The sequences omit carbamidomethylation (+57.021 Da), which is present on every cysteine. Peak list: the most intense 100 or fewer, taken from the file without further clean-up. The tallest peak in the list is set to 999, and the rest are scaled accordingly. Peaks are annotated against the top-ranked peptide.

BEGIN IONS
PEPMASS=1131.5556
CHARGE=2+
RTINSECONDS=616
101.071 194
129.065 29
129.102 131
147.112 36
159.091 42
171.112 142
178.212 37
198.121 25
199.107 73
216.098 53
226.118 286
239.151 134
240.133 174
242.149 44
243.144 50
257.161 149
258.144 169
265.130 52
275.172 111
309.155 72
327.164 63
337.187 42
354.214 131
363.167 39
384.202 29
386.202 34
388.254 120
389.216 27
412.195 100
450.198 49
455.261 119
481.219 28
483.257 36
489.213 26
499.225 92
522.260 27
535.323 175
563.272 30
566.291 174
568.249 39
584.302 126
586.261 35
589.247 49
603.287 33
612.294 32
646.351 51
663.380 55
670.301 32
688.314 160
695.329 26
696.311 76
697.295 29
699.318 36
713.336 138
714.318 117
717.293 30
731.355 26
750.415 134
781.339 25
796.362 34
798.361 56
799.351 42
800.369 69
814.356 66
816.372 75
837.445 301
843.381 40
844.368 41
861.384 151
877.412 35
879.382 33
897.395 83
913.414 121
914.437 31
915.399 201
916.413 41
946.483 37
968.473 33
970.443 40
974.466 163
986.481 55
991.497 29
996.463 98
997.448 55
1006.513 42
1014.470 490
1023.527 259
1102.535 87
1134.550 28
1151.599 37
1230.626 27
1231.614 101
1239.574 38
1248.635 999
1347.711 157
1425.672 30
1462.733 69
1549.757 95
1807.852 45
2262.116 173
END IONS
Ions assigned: y1 +K = 147.112, y2 +Q = 275.172, y3 +L = 388.254, y4 +F = 535.323, y5 +Q = 663.380, y6 +S = 750.415, y7 +S = 837.445, y8 +W = 1023.527, y9 +Q = 1151.599, y10 +P = 1248.635, y11 +V = 1347.711, y12 +D = 1462.733, y13 +S = 1549.757, y15 +EE = 1807.852, y16²⁺ +K = 968.473, b2 +TP = 199.107, b3 +Q = 327.164, b4 +K = 455.261, b5 +E = 584.302, b6 +E = 713.336, b7 +S = 800.369, b8 +D = 915.399, b9 +V = 1014.470, b11 +PQ = 1239.574, b12 +W = 1425.672, y1-H2O = 129.102, y2-H2O = 257.161, y2-NH3 = 258.144, y5-NH3 = 646.351, y8-NH3 = 1006.513, y9-NH3 = 1134.550, y10-H2O = 1230.626, y10-NH3 = 1231.614, b3-H2O = 309.155, b5-H2O = 566.291, b6-H2O = 695.329, b6-NH3 = 696.311, b8-H2O = 897.395, b9-H2O = 996.463, b9-NH3 = 997.448, b9-NH3²⁺ = 499.225, a2 = 171.112, a9 = 986.481, int PQ-CO = 198.121, int SQ = 216.098, int PQ = 226.118, int LQ = 242.149, int PQK = 354.214, int SQF = 363.167, int QKE = 386.202, int QFL = 389.216, int PQW = 412.195, int SSQF = 450.198, int PQKE = 483.257, int PQWSS = 586.261, int PQKEE = 612.294, int PQWSSQ = 714.318, imm. Q = 101.071, imm. W = 159.091
Proposed peptide: TPQKEESDVPQWSSQFLQK
Confidence: firm
Modified residues: none
Molecular formula: C100H152N26O34
Monoisotopic mass: 2261.0964 Da
Precursor mass error: +0.1 ppm
Matched intensity: 74%
Measured neutral mass: 2261.097 Da

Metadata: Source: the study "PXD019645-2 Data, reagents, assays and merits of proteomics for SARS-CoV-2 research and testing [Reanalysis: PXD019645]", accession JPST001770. Proteins were proteolysed with trypsin. For these measurements the instrument was Orbitrap Fusion Lumos.